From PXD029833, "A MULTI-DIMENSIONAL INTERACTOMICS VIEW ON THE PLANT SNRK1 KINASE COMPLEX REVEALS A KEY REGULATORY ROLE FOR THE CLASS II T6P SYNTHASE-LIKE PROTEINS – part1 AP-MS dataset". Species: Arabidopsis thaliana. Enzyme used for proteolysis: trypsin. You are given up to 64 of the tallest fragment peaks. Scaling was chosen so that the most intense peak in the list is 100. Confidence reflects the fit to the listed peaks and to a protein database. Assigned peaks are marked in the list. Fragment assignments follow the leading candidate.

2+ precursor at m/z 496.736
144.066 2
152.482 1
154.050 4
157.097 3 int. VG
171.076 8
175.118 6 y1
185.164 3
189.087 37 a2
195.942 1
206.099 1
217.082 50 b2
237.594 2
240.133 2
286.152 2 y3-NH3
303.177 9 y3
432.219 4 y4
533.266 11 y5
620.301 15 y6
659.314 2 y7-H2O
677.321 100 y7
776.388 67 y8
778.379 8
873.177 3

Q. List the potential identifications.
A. SEVGSTEGAR
Match probability: 99%
Other contenders: none